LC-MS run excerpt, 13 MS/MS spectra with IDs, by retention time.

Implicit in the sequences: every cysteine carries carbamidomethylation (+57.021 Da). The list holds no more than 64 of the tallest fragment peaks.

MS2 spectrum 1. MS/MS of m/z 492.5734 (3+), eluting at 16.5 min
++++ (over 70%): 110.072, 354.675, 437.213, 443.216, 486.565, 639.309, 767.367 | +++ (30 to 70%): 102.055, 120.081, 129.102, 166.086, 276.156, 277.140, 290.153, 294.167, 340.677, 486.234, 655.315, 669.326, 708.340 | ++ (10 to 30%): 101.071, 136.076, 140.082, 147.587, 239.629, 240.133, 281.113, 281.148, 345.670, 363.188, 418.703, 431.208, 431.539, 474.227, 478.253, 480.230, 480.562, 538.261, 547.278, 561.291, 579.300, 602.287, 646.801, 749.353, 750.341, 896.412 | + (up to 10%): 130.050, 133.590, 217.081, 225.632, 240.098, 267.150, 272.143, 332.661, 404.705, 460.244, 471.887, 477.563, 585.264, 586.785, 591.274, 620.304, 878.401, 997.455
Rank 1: HRPSTEQTRTDF isolated at M+1
Probability: 99%
Backbone bonds with an ion: 10 of 11
Protein match: Protein FAM131B (FAM131B, Q86XD5)
Location: 13-24
Fragment assignments:
y1 +F: 166.086
y2 +D: 281.113
y4 +RT: 538.261
y5 +T: 639.309
y6 +Q: 767.367
y7 +E: 896.412
y8 +T: 997.455
y10^2 +PS: 591.274
y11^2 +R: 669.326
b2 +HR: 294.167
b2^2: 147.587
b4 +PS: 478.253
b4^2: 239.629
b5 +T: 579.300
b5^2: 290.153
b6 +E: 708.340
b6^2: 354.675
b7^2 +Q: 418.703
b9^2 +TR: 547.278
b11^2 +TD: 655.315
y6-H2O: 749.353
y6-NH3: 750.341
y7-H2O: 878.401
b2-H2O: 276.156
b2-NH3: 277.140
b4-H2O: 460.244
b5-H2O: 561.291
b5-H2O^2: 281.148
b6-H2O^2: 345.670
b11-NH3^2: 646.801
prec-H2O^3: 486.234
prec-NH3^3: 486.565
int(TD): 217.081
int(TRTD): 474.227
imm Q: 101.071
imm E: 102.055
imm H: 110.072
imm F: 120.081

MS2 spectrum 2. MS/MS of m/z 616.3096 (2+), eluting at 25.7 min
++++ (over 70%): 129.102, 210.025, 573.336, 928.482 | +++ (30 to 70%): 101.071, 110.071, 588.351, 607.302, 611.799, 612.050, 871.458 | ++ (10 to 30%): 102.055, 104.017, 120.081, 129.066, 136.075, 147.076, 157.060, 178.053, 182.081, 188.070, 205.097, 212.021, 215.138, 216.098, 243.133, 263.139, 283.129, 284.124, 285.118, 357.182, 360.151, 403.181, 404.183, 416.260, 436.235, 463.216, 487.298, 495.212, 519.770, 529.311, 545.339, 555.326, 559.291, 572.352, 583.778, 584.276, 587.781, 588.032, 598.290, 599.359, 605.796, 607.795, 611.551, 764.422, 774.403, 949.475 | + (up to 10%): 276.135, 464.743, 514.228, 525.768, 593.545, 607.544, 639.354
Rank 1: SSQGPGETAQRL isolated at M+1
Probability: 99%
Backbone bonds with an ion: 7 of 11
Protein match: Hormone-sensitive lipase (LIPE, Q05469)
Location: 323-334
Fragment assignments:
y3 +QRL: 416.260
y4 +A: 487.298
y5 +T: 588.351
y7 +GE: 774.403
y8 +P: 871.458
y8^2: 436.235
y9 +G: 928.482
y9^2: 464.743
b4: 360.151
b6 +PG: 514.228
y10-H2O^2: 519.770
b2-H2O: 157.060
b3-H2O: 285.118
a2: 147.076
prec-NH3^2: 607.302
int(PGE): 284.124
imm Q: 101.071
imm E: 102.055

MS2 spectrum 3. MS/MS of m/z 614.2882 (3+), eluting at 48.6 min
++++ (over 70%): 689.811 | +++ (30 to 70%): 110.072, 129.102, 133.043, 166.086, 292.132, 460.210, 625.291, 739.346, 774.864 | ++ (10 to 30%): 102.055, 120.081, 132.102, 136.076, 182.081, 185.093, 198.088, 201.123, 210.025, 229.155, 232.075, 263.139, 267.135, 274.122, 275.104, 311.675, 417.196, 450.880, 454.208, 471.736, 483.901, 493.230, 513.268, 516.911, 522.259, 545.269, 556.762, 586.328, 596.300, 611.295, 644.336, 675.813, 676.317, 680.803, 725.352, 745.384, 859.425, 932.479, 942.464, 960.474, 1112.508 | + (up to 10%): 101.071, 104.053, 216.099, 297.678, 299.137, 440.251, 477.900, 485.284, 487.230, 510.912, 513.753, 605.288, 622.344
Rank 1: RQISHTEMEHEVACL isolated at M+1
Probability: 99%
Backbone bonds with an ion: 8 of 14
Protein match: DNA damage-binding protein 1 (DDB1, Q16531)
Location: 527-541
Fragment assignments:
y1 +L: 132.102
y2 +C: 292.132
b4: 485.284
b5 +H: 622.344
b5^2: 311.675
b9: 1112.508
b9^2: 556.762
b10^2 +H: 625.291
b11^2 +E: 689.811
b12^2 +V: 739.346
b13^2 +A: 774.864
y2-H2O: 274.122
b11-H2O^2: 680.803
imm Q: 101.071
imm E: 102.055
imm M: 104.053
imm H: 110.072
imm C(cam): 133.043

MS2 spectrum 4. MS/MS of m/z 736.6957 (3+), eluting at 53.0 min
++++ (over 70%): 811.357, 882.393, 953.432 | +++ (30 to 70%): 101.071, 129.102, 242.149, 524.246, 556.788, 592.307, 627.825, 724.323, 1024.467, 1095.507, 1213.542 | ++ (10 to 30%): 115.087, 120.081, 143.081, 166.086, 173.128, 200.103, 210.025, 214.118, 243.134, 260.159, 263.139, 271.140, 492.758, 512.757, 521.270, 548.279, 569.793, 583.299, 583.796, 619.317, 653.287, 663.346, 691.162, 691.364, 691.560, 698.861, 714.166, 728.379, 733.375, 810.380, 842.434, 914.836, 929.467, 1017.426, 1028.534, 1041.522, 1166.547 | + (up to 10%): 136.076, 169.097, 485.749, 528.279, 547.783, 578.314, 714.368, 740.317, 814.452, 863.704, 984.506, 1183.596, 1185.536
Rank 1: KKQQEEAQAAAAAASAESRDF isolated at M+1
Probability: 99%
Backbone bonds with an ion: 13 of 20
Protein match: Sodium channel protein type 2 subunit alpha (SCN2A, Q99250)
Location: 454-474
Fragment assignments:
y1 +F: 166.086
y4 +SRD: 524.246
y5 +E: 653.287
y6 +A: 724.323
y7 +S: 811.357
y8 +A: 882.393
y9 +A: 953.432
y10 +A: 1024.467
y11 +A: 1095.507
y12 +A: 1166.547
b2^2 +KK: 129.102
b7: 842.434
b8^2 +Q: 485.749
b9 +A: 1041.522
b9^2: 521.270
b10^2 +A: 556.788
b11 +A: 1183.596
b11^2: 592.307
b12^2 +A: 627.825
b13^2 +A: 663.346
b14^2 +A: 698.861
b9-NH3^2: 512.757
b10-H2O^2: 547.783
b10-NH3^2: 548.279
b11-H2O^2: 583.299
b11-NH3^2: 583.796
b12-NH3^2: 619.317
b15-H2O^2: 733.375
int(AA-CO): 115.087
int(AA): 143.081
int(AQ): 200.103
int(AAA): 214.118
int(AQA): 271.140
imm Q: 101.071
imm F: 120.081

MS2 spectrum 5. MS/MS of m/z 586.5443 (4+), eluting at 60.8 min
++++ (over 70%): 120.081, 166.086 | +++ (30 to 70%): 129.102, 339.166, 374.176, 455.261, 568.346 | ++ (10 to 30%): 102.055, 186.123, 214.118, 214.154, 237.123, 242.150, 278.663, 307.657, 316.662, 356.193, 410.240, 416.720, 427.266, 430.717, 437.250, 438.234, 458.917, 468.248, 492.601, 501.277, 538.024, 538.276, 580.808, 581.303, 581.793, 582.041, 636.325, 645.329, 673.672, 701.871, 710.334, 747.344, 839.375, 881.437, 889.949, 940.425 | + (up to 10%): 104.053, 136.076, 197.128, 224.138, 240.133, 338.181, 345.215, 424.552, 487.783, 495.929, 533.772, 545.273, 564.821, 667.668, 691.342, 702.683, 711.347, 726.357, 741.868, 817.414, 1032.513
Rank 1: SREKMDLTAKELTEEKESAF isolated at M+1
Probability: 99%
Backbone bonds with an ion: 15 of 19
Protein match: Malate dehydrogenase, cytoplasmic (MDH1, P40925)
Location: 309-328
Fragment assignments:
y1 +F: 166.086
y2 +A: 237.123
y6: 710.334
y7 +E: 839.375
y8 +T: 940.425
y12^2: 691.342
y13^2 +T: 741.868
b4: 501.277
b5^2 +M: 316.662
b6 +D: 747.344
b6^2: 374.176
b7^2 +L: 430.717
b9 +TA: 1032.513
b10^2 +K: 580.808
b11^2 +E: 645.329
b12^2 +L: 701.871
b12^3: 468.248
b15^2 +TEE: 881.437
b17^3 +KE: 673.672
b18^3 +S: 702.683
b19^3 +A: 726.357
b5-H2O^2: 307.657
b11-H2O^2: 636.325
prec-H2O^4: 581.793
prec-NH3^4: 582.041
imm E: 102.055
imm M: 104.053
imm F: 120.081

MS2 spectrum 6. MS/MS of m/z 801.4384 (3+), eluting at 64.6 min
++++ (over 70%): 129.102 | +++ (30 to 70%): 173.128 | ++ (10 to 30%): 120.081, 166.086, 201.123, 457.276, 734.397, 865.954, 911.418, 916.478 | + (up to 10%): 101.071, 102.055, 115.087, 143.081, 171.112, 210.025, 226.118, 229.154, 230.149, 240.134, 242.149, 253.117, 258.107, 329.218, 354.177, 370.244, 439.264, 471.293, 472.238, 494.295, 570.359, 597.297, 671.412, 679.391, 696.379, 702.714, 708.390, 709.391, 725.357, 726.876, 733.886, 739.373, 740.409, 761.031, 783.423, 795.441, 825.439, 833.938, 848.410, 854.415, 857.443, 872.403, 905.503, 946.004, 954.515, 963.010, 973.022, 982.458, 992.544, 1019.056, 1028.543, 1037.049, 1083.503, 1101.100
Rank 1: SIKQITPQQQEKSPVNTKSLF isolated at M+1
Probability: 99%
Backbone bonds with an ion: 10 of 20
Protein match: DNA-dependent protein kinase catalytic subunit (PRKDC, P78527)
Location: 1040-1060
Fragment assignments:
y1 +F: 166.086
y4 +KSL: 494.295
y6 +NT: 709.391
y8 +PV: 905.503
y9 +S: 992.544
y15^2: 865.954
y16^2 +T: 916.478
y17^2 +I: 973.022
y18^2 +Q: 1037.049
y19^2 +K: 1101.100
y19^3: 734.397
b2 +SI: 201.123
b3 +K: 329.218
b4 +Q: 457.276
b5 +I: 570.359
b6 +T: 671.412
b17^2: 954.515
y15-NH3^2: 857.443
y18-NH3^2: 1028.543
b4-H2O: 439.264
b12-H2O^2: 696.379
b17-NH3^2: 946.004
a2: 173.128
int(PQ): 226.118
int(TK): 230.149
int(QI): 242.149
int(QE): 258.107
int(PQQ): 354.177
int(IKQ): 370.244
int(KQIT): 471.293
int(PQQQEK): 739.373
imm Q: 101.071
imm E: 102.055
imm F: 120.081

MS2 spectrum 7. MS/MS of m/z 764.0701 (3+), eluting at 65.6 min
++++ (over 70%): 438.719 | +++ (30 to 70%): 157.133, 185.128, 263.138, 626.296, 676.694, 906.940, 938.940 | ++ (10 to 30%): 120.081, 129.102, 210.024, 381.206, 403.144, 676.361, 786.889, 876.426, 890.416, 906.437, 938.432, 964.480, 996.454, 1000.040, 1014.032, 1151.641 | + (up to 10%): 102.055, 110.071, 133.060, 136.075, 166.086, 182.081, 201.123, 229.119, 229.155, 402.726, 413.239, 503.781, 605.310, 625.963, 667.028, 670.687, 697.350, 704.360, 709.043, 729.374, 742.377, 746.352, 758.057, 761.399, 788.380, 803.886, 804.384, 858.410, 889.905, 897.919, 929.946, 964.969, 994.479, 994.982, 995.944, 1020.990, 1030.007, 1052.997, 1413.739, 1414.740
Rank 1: IGRRYDDPEVQKDIKNVPF isolated at M+1
Probability: 90%
Backbone bonds with an ion: 6 of 18
Protein match: Stress-70 protein, mitochondrial (HSPA9, P38646)
Location: 124-142
Fragment assignments:
y1 +F: 166.086
y2 +P: 263.138
b6: 761.399
b6^2: 381.206
b7 +D: 876.426
b7^2: 438.719
b12^2: 729.374
b13^2 +D: 786.889
b17^2: 1014.032
prec-NH3^3: 758.057
int(PEVQKD): 697.350
imm E: 102.055
imm F: 120.081
imm Y: 136.075

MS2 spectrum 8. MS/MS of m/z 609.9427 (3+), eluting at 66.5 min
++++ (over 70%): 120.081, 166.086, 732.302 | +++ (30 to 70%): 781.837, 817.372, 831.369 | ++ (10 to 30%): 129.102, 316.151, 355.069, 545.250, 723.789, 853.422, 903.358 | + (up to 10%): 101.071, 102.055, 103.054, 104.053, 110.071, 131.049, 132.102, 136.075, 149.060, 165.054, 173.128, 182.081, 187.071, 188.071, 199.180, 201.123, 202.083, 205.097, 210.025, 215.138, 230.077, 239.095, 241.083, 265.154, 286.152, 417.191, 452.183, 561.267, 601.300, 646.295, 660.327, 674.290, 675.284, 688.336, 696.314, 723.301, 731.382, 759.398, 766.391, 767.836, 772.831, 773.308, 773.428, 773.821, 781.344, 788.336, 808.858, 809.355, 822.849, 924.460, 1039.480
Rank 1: REMQENDASMRDVVF isolated at M+1
Probability: 99%
Backbone bonds with an ion: 11 of 14
Protein match: Cytochrome b-c1 complex subunit 1, mitochondrial (UQCRC1, P31930)
Location: 170-184
Fragment assignments:
y1 +F: 166.086
y2 +V: 265.154
y6: 766.391
y7 +S: 853.422
y8 +A: 924.460
y9 +D: 1039.480
b2 +RE: 286.152
b3 +M: 417.191
b4 +Q: 545.250
b5 +E: 674.290
b6 +N: 788.336
b7 +D: 903.358
b7^2: 452.183
b12^2: 732.302
b13^2 +V: 781.837
b14^2 +V: 831.369
b12-H2O^2: 723.301
b12-NH3^2: 723.789
b13-H2O^2: 772.831
a5: 646.295
int(DA): 187.071
int(ND-CO): 202.083
int(ND): 230.077
imm Q: 101.071
imm E: 102.055
imm M: 104.053
imm F: 120.081

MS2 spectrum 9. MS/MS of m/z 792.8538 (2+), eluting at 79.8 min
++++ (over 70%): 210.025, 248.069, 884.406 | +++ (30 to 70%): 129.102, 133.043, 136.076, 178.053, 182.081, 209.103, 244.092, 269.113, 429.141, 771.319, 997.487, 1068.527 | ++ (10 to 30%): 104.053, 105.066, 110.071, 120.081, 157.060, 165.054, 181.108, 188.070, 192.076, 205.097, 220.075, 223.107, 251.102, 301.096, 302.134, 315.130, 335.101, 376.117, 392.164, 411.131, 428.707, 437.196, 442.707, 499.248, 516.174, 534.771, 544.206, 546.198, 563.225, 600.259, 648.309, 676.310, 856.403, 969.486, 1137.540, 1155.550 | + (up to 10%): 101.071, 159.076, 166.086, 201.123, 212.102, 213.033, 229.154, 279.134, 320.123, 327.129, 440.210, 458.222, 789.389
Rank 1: AHPMYGNILASCSY isolated at M+1
Probability: 99%
Backbone bonds with an ion: 10 of 13
Protein match: Protein SEC13 homolog (SEC13, P55735)
Location: 66-79
Fragment assignments:
y1 +Y: 182.081
y2 +S: 269.113
y3 +C: 429.141
y4 +S: 516.174
b2 +AH: 209.103
b4 +PM: 437.196
b5 +Y: 600.259
b7 +GN: 771.319
b8 +I: 884.406
b8^2: 442.707
b9 +L: 997.487
b9^2: 499.248
b10 +A: 1068.527
b10^2: 534.771
b11 +S: 1155.550
y2-H2O: 251.102
y3-H2O: 411.131
b11-H2O: 1137.540
a2: 181.108
int(AS): 159.076
int(SC-CO): 220.075
int(SC): 248.069
int(SCS): 335.101
int(PMY): 392.164
int(PMYGN): 563.225
int(PMYGNI): 676.310
imm M: 104.053
imm H: 110.071
imm C(cam): 133.043
imm Y: 136.076

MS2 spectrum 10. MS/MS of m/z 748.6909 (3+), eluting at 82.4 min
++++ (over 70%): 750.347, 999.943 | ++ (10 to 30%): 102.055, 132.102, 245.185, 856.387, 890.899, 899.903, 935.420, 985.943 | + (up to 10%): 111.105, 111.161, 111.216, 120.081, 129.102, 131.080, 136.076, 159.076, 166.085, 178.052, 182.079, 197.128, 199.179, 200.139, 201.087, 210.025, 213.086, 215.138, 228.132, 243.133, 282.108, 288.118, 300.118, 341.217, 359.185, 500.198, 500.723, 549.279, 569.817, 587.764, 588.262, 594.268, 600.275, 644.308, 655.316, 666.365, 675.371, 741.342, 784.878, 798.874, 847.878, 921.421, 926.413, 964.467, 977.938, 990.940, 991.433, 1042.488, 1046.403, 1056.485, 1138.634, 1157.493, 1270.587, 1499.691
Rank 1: ASEDGRCIREIPDPDSAELL isolated at M+1
Probability: 99%
Backbone bonds with an ion: 11 of 19
Protein match: WD repeat-containing protein 13 (WDR13, Q9H1Z4)
Location: 245-264
Fragment assignments:
y1 +L: 132.102
y2 +L: 245.185
b2 +AS: 159.076
b3 +E: 288.118
b10^2: 587.764
b11^2 +I: 644.308
b13 +PD: 1499.691
b13^2: 750.347
b14^2 +P: 798.874
b15^2 +D: 856.387
b16^2 +S: 899.903
b17^2 +A: 935.420
b18^2 +E: 999.943
b19^2 +L: 1056.485
b10-NH3: 1157.493
b11-NH3: 1270.587
b13-H2O^2: 741.342
b15-NH3^2: 847.878
b16-H2O^2: 890.899
b17-H2O^2: 926.413
b18-H2O^2: 990.940
b18-NH3^2: 991.433
a2: 131.080
int(AE): 201.087
int(PD): 213.086
int(EI-CO): 215.138
int(EI): 243.133
int(PDS-H2O): 282.108
int(PDS): 300.118
int(PDSAE): 500.198
imm E: 102.055
b10^2 13C: 588.262

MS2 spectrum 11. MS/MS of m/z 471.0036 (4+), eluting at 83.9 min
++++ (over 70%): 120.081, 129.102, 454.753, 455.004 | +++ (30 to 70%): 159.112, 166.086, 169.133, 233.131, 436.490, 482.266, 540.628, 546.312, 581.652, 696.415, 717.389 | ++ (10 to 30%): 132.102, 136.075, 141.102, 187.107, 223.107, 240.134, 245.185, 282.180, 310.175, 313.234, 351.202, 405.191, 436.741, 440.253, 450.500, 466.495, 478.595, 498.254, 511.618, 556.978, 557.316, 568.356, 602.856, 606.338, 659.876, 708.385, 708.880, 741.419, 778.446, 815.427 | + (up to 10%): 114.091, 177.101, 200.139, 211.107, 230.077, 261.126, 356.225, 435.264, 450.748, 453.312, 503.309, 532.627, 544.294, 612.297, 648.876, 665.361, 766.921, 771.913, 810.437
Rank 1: M(ox)LSVDNLKLRDVEKGF isolated at M+1
Probability: 99%
Backbone bonds with an ion: 10 of 15
Protein match: Dynamin-1 (DNM1, Q05193)
Location: 564-579
Fragment assignments:
y1 +F: 166.086
y2 +G: 223.107
y3 +K: 351.202
y8^2: 482.266
y9^2 +K: 546.312
y10^2 +L: 602.856
y11^2 +N: 659.876
y11^3: 440.253
y12^2 +D: 717.389
y12^3: 478.595
y13^2 +V: 766.921
y13^3: 511.618
y14^2 +S: 810.437
y14^3: 540.628
b2 +M(ox)L: 261.126
y12-H2O^2: 708.385
y12-NH3^2: 708.880
b5-CH4SO: 498.254
b6-CH4SO: 612.297
a2: 233.131
prec-CH4SO^4: 454.753
prec-NH3^4: 466.495
imm F: 120.081
prec-CH4SO^4 13C: 455.004

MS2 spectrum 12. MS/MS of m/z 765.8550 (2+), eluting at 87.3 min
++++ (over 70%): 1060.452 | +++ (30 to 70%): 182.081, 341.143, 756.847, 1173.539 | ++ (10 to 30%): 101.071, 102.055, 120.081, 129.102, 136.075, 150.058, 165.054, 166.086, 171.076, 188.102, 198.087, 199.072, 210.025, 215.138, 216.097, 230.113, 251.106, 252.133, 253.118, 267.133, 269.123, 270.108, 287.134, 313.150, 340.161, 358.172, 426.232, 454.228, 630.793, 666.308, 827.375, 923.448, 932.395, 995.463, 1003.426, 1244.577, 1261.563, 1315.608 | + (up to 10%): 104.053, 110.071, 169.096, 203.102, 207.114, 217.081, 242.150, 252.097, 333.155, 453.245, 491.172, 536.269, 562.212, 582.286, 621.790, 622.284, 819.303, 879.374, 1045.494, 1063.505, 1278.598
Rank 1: QSAAIGALQEASEAY and a sodium ion in place of a proton (+21.982 Da), position not fixed by the fragments
Probability: 90%
Fragment assignments:
y1 +Y: 182.081
y2 +A: 253.118
y4 +SE(na): 491.172
y5 +A: 562.212
y7 +QE: 819.303
y8 +L: 932.395
y9 +A: 1003.426
y10 +G: 1060.452
y11 +I: 1173.539
y12 +A: 1244.577
y13 +A: 1315.608
b2 +QS: 216.097
b3 +A: 287.134
b4 +A: 358.172
b13: 1278.598
b2-H2O: 198.087
b2-NH3: 199.072
b3-H2O: 269.123
b3-NH3: 270.108
b4-H2O: 340.161
b4-NH3: 341.143
b5-H2O: 453.245
b5-NH3: 454.228
b7-NH3: 582.286
b13-NH3: 1261.563
a1: 101.071
a2: 188.102
prec-H2O^2: 756.847
int(SAA): 230.113
int(LQ): 242.150
imm E: 102.055
imm Y: 136.075

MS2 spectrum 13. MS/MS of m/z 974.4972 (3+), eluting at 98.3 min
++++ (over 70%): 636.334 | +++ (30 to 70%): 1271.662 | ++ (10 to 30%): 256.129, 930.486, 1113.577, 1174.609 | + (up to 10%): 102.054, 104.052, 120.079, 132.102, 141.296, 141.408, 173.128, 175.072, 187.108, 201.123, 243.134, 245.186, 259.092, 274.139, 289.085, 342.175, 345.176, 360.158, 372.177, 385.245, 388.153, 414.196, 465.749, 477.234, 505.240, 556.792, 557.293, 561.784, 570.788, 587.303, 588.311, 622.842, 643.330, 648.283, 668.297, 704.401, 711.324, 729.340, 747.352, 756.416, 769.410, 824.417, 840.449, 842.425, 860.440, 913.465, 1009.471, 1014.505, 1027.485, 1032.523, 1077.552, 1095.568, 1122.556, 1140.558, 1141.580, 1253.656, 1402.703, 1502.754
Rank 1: SSVASTDVLATVLEEM(ox)PPFPERESSIL isolated at M+1
Probability: 90%
Backbone bonds with an ion: 14 of 26
Protein match: AP-2 complex subunit alpha-1 (AP2A1, O95782)
Location: 587-613
Fragment assignments:
y1 +L: 132.102
y2 +I: 245.186
y8: 930.486
y8^2: 465.749
y9 +F: 1077.552
y10 +P: 1174.609
y11 +P: 1271.662
y11^2: 636.334
b2 +SS: 175.072
b3 +V: 274.139
b4 +A: 345.176
b7 +STD: 648.283
b8 +V: 747.352
b9 +L: 860.440
b11 +AT: 1032.523
b15: 1502.754
y11-H2O: 1253.656
b3-H2O: 256.129
b5-H2O: 414.196
b8-H2O: 729.340
b9-H2O: 842.425
b10-H2O: 913.465
b11-H2O: 1014.505
b12-H2O: 1113.577
int(TV-CO): 173.128
int(SV): 187.108
int(TV): 201.123
int(LE): 243.134
int(EE): 259.092
int(LEE): 372.177
int(VLAT): 385.245
imm E: 102.054
imm M: 104.052
imm F: 120.079

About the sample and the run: The sample derives from Homo sapiens. Sarkosyl-insoluble filaments were extracted from cortex of individuals with FTLD-TDP Type C and analysed by chymotryptic peptide mass spectrometry. The aim was to identify the proteins that make up the filaments, including ANXA11 together with TDP-43. Runs are STAGE-tip peptide fractions from two individuals. Sample conditions: material: prefrontal cortex, sarkosyl-insoluble filament extract; clinical group: FTLD-TDP type C; extract: sarkosyl-insoluble, chymotrypsin digest; fraction: 1. enzyme=chymotrypsin. Fragmentation by HCD; spectra measured on Q Exactive Plus.